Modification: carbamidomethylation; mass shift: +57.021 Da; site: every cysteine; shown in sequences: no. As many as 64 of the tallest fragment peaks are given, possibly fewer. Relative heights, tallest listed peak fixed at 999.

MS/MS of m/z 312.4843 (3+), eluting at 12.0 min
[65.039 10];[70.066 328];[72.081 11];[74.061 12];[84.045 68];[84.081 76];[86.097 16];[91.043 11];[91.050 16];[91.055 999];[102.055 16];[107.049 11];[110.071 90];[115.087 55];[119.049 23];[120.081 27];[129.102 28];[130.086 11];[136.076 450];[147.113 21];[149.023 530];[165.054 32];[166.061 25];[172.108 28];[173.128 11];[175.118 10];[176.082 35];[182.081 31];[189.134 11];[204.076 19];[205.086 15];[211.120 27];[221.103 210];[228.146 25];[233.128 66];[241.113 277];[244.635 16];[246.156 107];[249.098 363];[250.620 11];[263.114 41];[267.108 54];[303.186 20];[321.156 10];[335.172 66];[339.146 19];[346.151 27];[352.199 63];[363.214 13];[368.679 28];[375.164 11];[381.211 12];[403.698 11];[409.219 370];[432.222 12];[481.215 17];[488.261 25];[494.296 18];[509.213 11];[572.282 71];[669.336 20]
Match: EHPYGR[+14.0157]Y
Chance of being right: 99%
Modified residues: methylation on R6 | Formula: C43H58N12O12 | Theoretical neutral mass: 934.4297 Da | Precursor mass error: +1.4 ppm | Explained intensity: 41% | Bond coverage: 6 of 6 | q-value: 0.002 | Order not shown by the fragments: none
Assigned peaks: 136.076 immonium Y | 409.219 y3 | 249.098 b2-18 | 70.066 immonium P | 110.071 immonium H | 572.282 y4 | 84.045 immonium E-18 | 335.172 y5^2 | 352.199 y2 | 267.108 b2 | 182.081 y1 | 368.679 b6-18^2 | 346.151 b3-18 | 488.261 internal PYGR[+14.0157] | 669.336 y5 | 102.055 a1 | 403.698 y6^2 | 509.213 b4-18

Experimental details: Species: Homo sapiens. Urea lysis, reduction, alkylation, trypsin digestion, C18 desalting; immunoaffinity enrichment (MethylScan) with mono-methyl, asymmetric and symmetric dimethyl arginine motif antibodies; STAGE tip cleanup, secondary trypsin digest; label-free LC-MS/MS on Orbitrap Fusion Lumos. The peptides come from proteins digested with trypsin. For these spectra the fragmentation method was HCD.